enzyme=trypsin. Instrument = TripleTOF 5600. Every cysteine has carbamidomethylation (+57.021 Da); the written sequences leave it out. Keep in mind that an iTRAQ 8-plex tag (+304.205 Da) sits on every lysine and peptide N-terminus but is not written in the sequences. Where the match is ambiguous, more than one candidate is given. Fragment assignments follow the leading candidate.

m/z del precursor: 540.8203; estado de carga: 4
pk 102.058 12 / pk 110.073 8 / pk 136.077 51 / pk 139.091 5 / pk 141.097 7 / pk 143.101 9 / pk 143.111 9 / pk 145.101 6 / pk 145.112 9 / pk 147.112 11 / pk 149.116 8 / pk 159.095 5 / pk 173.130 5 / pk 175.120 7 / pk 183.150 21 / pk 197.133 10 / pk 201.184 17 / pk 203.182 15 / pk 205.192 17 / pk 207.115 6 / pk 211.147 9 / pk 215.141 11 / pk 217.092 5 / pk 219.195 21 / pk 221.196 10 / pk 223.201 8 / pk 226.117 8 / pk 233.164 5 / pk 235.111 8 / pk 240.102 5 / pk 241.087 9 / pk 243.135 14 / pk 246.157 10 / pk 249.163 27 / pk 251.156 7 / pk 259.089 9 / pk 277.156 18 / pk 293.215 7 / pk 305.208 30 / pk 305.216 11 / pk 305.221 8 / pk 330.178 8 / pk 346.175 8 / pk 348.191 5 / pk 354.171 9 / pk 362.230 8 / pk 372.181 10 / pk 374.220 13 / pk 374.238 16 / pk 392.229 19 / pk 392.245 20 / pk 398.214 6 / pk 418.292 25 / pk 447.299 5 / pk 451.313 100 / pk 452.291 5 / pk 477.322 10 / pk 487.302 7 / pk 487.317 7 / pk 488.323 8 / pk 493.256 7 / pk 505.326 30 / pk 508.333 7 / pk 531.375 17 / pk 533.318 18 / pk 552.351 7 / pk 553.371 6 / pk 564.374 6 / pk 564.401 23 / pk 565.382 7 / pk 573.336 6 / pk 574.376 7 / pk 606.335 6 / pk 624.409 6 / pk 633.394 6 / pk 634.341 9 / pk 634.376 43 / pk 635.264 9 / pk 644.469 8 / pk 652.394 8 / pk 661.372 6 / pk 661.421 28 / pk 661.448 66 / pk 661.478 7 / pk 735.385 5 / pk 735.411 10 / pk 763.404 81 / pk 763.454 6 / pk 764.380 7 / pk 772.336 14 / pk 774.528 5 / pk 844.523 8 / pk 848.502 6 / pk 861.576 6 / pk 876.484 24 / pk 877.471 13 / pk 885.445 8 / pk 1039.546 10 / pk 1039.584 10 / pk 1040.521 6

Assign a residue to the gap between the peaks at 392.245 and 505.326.
A difference of 113.081 is observed; it matches leucine or isoleucine (L/I), residue mass 113.084.

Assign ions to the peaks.
imm Y at 136.077, cleaved tag at 305.208, b1 at 392.245, y1 at 451.313, a2 at 477.322, b2-H2O at 487.317, b2 at 505.326, y7-H2O++ at 552.351, y2 at 564.401, b3 at 634.376, y3 at 661.448, a4 at 735.411, b4 at 763.404, y4 at 774.528, y5-NH3 at 844.523, y5 at 861.576, b5 at 876.484, b6 at 1039.546

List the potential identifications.
#1 SLEEIYLFSLPIK: 0.99

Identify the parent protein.
Small ribosomal subunit protein uS5 (RPS2, A0ABI7WAC1), residues 93 to 105.